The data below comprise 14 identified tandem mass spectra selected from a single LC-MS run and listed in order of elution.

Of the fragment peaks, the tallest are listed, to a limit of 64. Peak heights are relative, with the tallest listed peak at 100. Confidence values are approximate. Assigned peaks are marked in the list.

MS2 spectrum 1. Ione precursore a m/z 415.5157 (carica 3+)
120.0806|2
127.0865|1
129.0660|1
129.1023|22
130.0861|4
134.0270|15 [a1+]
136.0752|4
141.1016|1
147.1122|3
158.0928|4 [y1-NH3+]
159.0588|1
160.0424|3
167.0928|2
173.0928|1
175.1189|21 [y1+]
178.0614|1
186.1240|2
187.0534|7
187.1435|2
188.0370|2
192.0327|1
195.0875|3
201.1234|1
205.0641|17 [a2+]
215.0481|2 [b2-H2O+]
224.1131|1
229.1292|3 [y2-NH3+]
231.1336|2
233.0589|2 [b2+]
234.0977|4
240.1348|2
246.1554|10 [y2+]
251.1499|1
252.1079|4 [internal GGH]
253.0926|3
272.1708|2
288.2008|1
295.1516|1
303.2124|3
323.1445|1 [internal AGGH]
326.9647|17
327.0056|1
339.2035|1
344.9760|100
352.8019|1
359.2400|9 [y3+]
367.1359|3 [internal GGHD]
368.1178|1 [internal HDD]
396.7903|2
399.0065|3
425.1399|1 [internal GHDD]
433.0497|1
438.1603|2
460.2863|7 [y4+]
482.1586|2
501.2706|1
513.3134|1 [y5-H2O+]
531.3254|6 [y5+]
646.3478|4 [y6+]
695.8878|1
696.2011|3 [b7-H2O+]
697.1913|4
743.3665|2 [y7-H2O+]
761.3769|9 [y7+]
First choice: C[+58.0055]AGGHDDATLAR (probable)
Species: Mus musculus

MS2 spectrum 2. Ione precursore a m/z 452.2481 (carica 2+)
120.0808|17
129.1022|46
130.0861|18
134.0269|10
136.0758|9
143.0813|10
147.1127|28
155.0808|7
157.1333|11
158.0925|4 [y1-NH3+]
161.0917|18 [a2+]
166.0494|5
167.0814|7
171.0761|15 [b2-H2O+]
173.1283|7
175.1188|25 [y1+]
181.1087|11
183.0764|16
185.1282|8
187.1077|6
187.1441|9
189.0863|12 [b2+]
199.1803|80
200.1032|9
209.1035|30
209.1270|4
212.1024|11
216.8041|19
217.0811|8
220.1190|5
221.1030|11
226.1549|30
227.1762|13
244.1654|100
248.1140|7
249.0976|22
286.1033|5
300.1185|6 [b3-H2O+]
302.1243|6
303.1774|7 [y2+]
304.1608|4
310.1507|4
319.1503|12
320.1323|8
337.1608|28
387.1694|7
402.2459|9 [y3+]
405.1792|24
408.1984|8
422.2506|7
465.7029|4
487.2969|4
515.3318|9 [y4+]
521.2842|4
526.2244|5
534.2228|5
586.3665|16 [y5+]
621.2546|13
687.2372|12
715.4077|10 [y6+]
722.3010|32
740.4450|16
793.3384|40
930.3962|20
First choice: TSEALVQR (probable)
Theoretical neutral mass: 902.4821 Da
Matched intensity: 13%
Backbone bonds with an ion: 6 of 7
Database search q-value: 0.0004
Species: Mus musculus
Stretches of unproven order: T1-S2

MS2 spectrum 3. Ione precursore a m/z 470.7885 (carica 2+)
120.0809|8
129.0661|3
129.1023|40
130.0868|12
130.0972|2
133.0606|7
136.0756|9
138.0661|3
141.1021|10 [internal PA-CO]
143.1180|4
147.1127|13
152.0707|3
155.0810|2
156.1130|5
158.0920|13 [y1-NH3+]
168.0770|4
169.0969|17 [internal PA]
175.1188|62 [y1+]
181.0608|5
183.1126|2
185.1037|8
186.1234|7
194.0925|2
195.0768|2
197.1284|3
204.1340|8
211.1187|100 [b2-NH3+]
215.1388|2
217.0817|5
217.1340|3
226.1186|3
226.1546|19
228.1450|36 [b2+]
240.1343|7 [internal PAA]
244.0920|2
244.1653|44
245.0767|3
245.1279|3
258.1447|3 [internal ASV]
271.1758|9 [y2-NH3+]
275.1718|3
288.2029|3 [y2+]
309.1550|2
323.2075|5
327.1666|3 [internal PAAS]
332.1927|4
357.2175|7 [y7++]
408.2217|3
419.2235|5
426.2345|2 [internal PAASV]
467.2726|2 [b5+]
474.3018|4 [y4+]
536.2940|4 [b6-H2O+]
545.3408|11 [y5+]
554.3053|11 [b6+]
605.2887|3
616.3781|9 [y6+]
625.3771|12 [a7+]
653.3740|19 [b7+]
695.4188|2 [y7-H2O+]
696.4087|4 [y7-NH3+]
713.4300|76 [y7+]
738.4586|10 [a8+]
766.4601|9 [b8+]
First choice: ARPAASVLR (confident)
Theoretical neutral mass: 939.5614 Da
Matched intensity: 63%
Backbone bonds with an ion: 7 of 8
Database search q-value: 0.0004
Species: Mus musculus
Stretches of unproven order: A1-R2

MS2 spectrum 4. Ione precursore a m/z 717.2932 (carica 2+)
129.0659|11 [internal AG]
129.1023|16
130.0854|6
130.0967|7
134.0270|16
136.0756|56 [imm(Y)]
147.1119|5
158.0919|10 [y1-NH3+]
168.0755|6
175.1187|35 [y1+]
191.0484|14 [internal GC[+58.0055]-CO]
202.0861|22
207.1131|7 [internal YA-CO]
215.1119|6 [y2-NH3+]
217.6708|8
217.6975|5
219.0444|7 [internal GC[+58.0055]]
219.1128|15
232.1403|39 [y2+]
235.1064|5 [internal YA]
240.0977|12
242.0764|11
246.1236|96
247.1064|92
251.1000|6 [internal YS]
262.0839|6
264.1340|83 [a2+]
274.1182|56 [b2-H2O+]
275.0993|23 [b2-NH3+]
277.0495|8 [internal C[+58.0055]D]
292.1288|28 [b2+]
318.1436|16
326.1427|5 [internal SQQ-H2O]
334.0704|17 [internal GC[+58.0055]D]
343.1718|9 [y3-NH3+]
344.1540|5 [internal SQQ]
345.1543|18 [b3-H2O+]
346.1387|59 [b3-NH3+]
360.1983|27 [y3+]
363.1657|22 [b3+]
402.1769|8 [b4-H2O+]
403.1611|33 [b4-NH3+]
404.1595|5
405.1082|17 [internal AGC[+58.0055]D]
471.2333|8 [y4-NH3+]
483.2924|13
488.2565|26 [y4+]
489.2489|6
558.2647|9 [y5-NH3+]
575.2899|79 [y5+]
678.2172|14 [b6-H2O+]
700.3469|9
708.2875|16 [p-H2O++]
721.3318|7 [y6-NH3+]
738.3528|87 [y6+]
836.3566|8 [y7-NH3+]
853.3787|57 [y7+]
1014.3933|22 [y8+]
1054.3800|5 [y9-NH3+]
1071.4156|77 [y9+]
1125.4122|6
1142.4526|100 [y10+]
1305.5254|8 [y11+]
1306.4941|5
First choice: QYAGC[+58.0055]DYSQQGR (probable)
Species: Mus musculus

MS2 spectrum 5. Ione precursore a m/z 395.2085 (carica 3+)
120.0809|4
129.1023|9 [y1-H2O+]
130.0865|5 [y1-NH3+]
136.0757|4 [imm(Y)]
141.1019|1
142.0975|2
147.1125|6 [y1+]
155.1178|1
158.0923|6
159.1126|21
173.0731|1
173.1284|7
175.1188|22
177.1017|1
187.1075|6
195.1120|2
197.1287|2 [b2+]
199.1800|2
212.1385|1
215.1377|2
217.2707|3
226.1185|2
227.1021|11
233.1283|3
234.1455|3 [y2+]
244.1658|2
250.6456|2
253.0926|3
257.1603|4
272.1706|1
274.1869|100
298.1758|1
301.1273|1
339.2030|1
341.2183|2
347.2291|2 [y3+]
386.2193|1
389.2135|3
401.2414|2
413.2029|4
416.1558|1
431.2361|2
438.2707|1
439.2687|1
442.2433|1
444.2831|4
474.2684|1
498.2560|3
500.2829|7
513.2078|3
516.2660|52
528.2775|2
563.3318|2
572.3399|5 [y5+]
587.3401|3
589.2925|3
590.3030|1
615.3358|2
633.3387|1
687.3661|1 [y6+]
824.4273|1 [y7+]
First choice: VPYHDPQISK (probable)
Theoretical neutral mass: 1182.6033 Da
Matched intensity: 11%
Backbone bonds with an ion: 7 of 9
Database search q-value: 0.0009
Species: Mus musculus
Stretches of unproven order: V1-P2, P6-Q7

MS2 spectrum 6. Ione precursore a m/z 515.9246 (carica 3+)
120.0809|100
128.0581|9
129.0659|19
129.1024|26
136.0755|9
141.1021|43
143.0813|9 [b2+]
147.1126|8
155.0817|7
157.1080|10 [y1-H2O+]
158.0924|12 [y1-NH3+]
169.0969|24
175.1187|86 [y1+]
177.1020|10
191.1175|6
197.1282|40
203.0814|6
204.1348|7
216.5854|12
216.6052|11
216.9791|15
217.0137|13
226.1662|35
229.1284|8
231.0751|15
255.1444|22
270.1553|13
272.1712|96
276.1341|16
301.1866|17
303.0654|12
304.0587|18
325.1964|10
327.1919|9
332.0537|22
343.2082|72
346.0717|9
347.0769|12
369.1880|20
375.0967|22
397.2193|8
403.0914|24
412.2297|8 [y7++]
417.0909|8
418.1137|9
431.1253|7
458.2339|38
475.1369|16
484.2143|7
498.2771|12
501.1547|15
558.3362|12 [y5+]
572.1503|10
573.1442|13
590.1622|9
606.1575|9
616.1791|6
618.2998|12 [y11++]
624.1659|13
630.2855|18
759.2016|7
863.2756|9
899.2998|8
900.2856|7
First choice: AAPAPPGC[+58.0055]HQNGVIR (probable)
Species: Mus musculus

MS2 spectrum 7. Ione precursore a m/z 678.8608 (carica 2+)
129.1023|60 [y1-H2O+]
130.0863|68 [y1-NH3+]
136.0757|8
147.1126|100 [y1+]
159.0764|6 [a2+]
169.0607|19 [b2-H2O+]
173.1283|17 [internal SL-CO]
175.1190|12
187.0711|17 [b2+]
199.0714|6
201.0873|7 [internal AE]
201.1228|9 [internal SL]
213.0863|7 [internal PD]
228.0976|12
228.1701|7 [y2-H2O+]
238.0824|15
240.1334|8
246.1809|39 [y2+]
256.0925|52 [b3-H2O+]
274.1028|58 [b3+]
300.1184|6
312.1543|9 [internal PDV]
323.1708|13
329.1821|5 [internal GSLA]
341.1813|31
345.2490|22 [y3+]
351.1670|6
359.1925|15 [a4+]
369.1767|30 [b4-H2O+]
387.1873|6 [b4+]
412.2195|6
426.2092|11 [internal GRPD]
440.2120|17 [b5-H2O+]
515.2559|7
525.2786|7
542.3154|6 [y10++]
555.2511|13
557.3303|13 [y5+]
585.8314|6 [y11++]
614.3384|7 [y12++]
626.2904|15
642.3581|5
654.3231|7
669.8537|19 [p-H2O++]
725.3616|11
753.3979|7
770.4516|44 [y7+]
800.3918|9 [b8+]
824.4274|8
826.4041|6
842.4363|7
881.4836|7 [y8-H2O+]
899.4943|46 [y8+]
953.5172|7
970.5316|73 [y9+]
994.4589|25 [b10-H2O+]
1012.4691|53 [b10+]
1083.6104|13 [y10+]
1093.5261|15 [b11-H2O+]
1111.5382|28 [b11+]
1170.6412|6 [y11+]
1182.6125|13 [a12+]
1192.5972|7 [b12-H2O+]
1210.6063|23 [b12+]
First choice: EGSLAEGRPDVVK (confident)
Theoretical neutral mass: 1355.7045 Da
Matched intensity: 82%
Backbone bonds with an ion: 10 of 12
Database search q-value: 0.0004
Species: Mus musculus
Stretches of unproven order: G7-R8, P9-D10

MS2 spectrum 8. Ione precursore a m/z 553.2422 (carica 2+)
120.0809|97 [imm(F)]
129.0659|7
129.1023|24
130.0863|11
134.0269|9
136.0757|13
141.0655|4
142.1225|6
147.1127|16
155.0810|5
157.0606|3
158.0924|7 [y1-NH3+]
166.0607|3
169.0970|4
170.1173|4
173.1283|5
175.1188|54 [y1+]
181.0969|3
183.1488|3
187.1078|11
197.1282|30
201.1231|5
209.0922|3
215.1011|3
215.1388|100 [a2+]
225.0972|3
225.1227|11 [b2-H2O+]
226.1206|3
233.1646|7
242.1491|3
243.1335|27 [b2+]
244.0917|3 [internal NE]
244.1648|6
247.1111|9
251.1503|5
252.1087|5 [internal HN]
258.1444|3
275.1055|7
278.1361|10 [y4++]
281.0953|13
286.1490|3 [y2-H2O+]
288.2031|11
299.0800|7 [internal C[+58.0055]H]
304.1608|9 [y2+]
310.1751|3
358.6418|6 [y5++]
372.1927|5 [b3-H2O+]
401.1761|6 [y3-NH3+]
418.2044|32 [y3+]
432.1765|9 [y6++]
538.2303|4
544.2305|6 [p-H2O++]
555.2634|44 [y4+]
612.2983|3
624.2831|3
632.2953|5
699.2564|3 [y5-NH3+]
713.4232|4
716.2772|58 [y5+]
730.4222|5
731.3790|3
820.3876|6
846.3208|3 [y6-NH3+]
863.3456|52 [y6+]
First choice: ELFC[+58.0055]HNER (probable)
Species: Mus musculus

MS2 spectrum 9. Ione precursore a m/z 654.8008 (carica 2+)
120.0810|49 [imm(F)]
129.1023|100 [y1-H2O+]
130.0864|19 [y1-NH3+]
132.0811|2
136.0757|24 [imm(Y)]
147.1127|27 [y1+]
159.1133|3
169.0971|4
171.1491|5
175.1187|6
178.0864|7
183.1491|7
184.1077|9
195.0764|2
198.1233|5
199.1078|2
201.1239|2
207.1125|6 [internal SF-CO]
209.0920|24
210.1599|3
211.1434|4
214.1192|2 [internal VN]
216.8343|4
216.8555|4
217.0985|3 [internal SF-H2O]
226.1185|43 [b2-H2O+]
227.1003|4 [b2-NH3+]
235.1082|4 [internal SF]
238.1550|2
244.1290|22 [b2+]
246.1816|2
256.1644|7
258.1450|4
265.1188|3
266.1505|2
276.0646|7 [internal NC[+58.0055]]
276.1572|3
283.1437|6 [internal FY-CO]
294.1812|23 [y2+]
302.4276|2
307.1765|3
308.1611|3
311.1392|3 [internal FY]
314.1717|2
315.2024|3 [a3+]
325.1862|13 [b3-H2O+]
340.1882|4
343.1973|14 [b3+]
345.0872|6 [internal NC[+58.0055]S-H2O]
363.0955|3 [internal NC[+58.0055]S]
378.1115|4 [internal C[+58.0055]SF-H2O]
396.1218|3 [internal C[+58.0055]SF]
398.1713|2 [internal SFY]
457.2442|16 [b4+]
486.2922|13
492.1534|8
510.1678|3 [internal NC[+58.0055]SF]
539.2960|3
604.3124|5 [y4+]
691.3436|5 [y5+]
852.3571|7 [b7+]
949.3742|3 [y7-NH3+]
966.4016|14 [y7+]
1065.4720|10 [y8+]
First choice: DKVNC[+58.0055]SFYFK (probable)

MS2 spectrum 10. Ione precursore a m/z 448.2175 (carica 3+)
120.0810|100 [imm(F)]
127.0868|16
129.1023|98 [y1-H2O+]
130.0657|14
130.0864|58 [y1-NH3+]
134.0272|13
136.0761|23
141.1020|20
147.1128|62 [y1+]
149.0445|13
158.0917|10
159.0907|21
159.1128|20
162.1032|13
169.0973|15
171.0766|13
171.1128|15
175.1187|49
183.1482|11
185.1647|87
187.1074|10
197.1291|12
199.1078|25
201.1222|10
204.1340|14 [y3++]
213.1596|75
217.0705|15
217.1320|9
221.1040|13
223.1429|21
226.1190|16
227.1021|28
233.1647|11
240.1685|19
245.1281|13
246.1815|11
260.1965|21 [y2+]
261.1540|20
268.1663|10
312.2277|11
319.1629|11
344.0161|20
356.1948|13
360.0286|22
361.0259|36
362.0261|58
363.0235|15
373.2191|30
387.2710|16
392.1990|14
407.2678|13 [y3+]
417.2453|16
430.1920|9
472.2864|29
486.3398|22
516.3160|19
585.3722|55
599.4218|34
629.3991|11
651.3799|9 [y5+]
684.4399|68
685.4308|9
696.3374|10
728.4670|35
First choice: TGDKEC[+58.0055]PFFIK (probable)
Species: Mus musculus
Likely co-fragmented peptide: APELVLVR (2+), giving b2+ 169.0973, y1+ 175.1187, y3+ 387.2710, y4+ 486.3398, y5+ 599.4218, y6+ 728.4670

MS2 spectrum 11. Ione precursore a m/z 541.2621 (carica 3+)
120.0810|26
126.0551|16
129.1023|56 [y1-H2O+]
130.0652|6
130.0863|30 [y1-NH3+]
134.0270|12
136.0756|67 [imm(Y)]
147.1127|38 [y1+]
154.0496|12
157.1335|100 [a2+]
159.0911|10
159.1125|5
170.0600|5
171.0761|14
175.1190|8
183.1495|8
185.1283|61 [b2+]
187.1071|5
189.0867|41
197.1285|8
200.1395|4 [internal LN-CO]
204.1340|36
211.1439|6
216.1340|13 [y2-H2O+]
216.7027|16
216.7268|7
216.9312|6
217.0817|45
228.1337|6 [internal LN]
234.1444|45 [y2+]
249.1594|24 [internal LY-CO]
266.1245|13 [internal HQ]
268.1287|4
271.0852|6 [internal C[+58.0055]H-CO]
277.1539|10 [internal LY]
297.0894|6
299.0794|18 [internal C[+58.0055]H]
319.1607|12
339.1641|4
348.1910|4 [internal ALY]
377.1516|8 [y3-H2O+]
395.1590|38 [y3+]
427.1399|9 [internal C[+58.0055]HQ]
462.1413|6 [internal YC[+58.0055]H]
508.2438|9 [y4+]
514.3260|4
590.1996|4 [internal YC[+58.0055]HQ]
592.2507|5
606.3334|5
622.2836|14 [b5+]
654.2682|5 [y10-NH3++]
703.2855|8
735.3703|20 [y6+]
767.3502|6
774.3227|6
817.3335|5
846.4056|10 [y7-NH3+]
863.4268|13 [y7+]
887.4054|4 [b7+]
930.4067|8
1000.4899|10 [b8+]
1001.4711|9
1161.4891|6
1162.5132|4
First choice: IALYC[+58.0055]HQLNIC[+58.0055]SK (probable)

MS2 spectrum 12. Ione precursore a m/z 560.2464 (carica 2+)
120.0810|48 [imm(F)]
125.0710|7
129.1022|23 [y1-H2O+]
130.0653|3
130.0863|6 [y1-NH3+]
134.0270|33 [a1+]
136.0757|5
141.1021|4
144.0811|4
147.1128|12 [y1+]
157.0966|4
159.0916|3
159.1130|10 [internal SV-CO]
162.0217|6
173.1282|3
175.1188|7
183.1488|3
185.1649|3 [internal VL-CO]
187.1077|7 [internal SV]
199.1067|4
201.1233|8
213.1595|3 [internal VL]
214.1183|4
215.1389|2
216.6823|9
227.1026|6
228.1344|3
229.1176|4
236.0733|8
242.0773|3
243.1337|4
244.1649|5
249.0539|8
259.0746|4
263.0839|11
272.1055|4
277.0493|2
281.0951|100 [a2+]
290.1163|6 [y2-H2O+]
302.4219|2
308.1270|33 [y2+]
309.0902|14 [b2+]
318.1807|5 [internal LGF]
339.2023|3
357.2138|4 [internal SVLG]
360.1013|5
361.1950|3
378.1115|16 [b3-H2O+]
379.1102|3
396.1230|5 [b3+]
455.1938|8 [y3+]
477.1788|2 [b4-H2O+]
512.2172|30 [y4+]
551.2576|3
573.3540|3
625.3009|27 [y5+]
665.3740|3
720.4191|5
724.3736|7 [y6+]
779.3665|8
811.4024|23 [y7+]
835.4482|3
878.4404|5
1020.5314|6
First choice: C[+58.0055]FSVLGFC[+58.0055]K (probable)
Species: Mus musculus
Likely co-fragmented peptide: VGGADFLVWR (2+), giving b2+ 157.0966, y1+ 175.1188, b3+ 214.1183, y2+ 361.1950, y4+ 573.3540, y5+ 720.4191, y6+ 835.4482, y9+ 1020.5314

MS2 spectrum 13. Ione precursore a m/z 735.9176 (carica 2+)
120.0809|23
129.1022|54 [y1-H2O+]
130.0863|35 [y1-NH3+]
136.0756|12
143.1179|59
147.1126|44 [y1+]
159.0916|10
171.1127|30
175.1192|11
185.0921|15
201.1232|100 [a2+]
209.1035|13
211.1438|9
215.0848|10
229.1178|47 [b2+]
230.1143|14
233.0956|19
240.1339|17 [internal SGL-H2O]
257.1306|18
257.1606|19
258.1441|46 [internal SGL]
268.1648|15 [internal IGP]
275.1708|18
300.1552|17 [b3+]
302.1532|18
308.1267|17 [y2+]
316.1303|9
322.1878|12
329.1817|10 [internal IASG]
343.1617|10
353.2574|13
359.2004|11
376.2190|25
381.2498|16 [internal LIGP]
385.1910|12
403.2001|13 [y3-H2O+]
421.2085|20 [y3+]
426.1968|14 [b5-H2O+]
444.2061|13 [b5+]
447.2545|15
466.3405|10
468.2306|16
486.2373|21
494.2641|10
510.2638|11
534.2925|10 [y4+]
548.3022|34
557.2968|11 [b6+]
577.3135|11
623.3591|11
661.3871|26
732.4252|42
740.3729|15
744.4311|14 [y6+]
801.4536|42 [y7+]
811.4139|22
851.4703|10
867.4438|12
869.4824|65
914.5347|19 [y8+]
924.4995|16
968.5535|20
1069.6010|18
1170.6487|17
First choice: DIASGLIGPLILC[+58.0055]K (probable)
Species: Mus musculus

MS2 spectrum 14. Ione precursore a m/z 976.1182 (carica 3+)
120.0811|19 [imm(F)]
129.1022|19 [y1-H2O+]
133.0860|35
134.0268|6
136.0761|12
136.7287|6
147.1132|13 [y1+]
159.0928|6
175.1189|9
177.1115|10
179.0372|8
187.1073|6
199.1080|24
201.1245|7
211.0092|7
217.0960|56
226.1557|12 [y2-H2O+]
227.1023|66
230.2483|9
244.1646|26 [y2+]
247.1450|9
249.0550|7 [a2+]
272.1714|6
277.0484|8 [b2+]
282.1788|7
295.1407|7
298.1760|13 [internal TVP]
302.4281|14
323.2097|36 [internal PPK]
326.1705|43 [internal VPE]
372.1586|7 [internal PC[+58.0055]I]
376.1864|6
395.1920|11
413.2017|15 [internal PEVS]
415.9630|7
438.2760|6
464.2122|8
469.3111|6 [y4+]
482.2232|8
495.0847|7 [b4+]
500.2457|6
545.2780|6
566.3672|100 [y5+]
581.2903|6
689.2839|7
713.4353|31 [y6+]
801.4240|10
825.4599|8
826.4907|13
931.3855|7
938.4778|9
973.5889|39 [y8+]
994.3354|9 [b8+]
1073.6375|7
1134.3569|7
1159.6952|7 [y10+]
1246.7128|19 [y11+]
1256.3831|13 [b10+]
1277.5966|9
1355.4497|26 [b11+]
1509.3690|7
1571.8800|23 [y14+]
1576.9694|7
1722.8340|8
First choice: DC[+58.0055]GC[+58.0055]KPC[+58.0055]IC[+58.0055]TVPEVSSVFIFPPKPK (probable)

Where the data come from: Organism: Mus musculus. Recorded for this sample: strain: E14 embryonic stem cells; material: cells; treatment: control: 3HA tag only (empty pCAG-3HA); extract: anti-HA immunoprecipitation. The digesting enzyme was trypsin. The peptide ions were fragmented by HCD; the mass spectrometer was Q Exactive.